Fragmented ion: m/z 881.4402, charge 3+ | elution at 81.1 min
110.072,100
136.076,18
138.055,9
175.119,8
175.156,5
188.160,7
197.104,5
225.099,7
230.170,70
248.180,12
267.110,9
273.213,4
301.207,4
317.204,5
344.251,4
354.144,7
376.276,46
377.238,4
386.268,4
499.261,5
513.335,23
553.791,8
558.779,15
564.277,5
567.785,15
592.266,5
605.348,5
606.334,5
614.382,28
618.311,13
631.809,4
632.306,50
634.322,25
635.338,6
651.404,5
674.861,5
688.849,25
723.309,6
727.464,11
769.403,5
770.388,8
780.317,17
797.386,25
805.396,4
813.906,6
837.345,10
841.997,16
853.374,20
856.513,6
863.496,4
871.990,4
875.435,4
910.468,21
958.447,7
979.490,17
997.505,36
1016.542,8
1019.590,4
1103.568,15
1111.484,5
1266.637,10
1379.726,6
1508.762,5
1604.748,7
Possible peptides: {"[TMT6plex]-SSTEYLSHELYSC[Carbamidomethyl]EITHK[TMT6plex]": "highly likely, 90%"}
PTMs: a TMT 6/10/11-plex tag on the N-terminus, carbamidomethylation on C13 and a TMT 6/10/11-plex tag on K18; Formula: C110[13C]8H182N26[15N]2O38S; Calculated monoisotopic mass: 2641.3100 Da; Precursor error: -4.2 ppm; Share of listed intensity explained: 74%; Backbone bonds with an ion: 15 of 17; Precursor neutral mass: 2641.299 Da; Termini: one end was not made by the enzyme
What each peak is:
y1 376.28
y2 513.34
y3 614.38
y4 727.46
y5 856.51
y6 1016.54
y7 1103.57
y8 1266.64
y9 1379.73
y10 1508.76
b1 317.20
b4 634.32
b5 797.39
b6 910.47
b7 997.51
b8(2+) 567.79
b9(2+) 632.31
b10(2+) 688.85
b11(2+) 770.39
b12(2+) 813.91
b14(2+) 958.45
b7-H2O 979.49
b8-H2O(2+) 558.78
a4 606.33
precursor-H2O(3+) 875.44
int. SH-CO 197.10
int. SH 225.10
int. HE 267.11
int. SHE 354.14
immonium H 110.07
immonium Y 136.08
tag ion 230.17

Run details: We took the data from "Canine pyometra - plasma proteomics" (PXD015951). The specimen is from Canis lupus familiaris. Recorded for this sample: material: blood plasma. Digestion: trypsin. Instrument = Q Exactive Plus.